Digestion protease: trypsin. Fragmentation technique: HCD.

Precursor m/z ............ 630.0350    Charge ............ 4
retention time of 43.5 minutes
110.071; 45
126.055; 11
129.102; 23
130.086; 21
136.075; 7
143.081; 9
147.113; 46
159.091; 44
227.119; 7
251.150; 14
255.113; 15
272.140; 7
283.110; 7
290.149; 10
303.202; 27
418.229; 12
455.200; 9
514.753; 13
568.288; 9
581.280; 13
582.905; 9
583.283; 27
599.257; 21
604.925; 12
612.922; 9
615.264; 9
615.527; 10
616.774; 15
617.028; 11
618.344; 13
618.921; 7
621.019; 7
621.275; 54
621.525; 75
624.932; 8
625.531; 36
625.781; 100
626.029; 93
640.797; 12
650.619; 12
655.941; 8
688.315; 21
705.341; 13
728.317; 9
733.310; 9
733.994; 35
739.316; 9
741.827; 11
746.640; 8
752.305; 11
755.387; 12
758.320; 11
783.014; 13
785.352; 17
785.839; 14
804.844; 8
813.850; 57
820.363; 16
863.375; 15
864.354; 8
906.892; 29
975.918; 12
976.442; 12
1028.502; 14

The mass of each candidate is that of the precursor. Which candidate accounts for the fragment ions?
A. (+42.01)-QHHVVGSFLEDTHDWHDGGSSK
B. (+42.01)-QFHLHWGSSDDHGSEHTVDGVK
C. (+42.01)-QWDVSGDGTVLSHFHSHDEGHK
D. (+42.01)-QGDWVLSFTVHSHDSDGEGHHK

Select B ((+42.01)-QFHLHWGSSDDHGSEHTVDGVK). Matched b and y fragment ions: 2 for A, 20 for B, 2 for C and 2 for D.

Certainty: 0.99
Matched peaks: 110.071: imm H, 129.102: y1-H2O, 130.086: y1-NH3, 143.081: a1, 147.113: y1, 159.091: imm W, 251.150: internal HL, 290.149: a2, 303.202: y3, 418.229: y4, 455.200: b3, 514.753: y10^2+, 568.288: b4, 583.283: y11^2+, 604.925: y17^3+, 618.344: y6, 625.531: prec-H2O^4+, 625.781: prec-NH3^4+, 626.029: prec-NH3^4+ iso1, 640.797: y12^2+, 650.619: y18^3+, 688.315: y19^3+, 705.341: b5, 733.310: y14-NH3^2+, 733.994: y20^3+, 741.827: y14^2+, 783.014: y21^3+, 785.352: y15^2+, 804.844: y16-H2O^2+, 813.850: y16^2+, 906.892: y17^2+, 1028.502: y10